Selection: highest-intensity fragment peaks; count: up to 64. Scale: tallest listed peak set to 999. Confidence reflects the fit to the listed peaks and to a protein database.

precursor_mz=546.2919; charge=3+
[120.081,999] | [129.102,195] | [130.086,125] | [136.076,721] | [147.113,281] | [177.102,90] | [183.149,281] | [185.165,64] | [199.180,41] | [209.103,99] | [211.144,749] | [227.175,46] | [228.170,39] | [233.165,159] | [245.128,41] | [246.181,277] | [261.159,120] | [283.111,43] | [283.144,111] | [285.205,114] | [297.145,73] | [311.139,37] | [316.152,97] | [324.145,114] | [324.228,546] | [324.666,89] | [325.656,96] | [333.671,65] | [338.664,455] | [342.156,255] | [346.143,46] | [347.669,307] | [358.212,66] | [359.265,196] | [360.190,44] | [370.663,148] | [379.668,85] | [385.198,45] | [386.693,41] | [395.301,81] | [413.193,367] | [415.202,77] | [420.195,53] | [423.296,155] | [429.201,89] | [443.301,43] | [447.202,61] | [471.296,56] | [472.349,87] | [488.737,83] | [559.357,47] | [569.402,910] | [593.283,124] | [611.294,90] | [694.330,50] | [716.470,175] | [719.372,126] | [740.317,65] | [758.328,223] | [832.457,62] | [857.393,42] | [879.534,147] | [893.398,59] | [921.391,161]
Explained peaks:
147.113  y1
246.181  y2
359.265  y3
472.349  y4
569.402  y5
285.205  y5++
716.470  y6
879.534  y7
342.156  b3
413.193  b4
611.294  b6
758.328  b7
379.668  b7++
921.391  b8
129.102  y1-H2O
130.086  y1-NH3
228.170  y2-H2O
324.145  b3-H2O
593.283  b6-H2O
297.145  b6-H2O++
694.330  b7-CH4SO
740.317  b7-H2O
370.663  b7-H2O++
857.393  b8-CH4SO
177.102  a2
385.198  a4
893.398  a8
183.149  internal PL-CO
199.180  internal LI-CO
209.103  internal HA
211.144  internal PL
227.175  internal LI
245.128  internal FP
283.144  internal YF-CO
311.139  internal YF
324.228  internal PLI
346.143  internal PTM(+15.99)
358.212  internal FPL
423.296  internal PLIV
471.296  internal FPLI
120.081  F immonium
136.076  Y immonium
Top hit: GFHAPTM(+15.99)YFPLIVK
Assignment confidence: 0.99
Modified residues: oxidation on M7; Chemical formula: C80H117N17O18S; Error: +3.4 ppm; Explained intensity: 79%; Taxon: Coprothermobacter proteolyticus; Neutral mass: 1635.854 Da; Order taken from the database: G1-H3, P5-T6

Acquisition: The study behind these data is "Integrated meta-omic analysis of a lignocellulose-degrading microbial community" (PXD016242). Sample details: organism: SEM1b microbial consortium (Ruminiclostridium thermocellum, Coprothermobacter proteolyticus, Methanothermobacter thermautotrophicus and others); material: cells from culture; medium: spruce cellulose medium; time: 23 h. The proteins had been digested by trypsin. MS instrument: Q Exactive | fragmentation: HCD.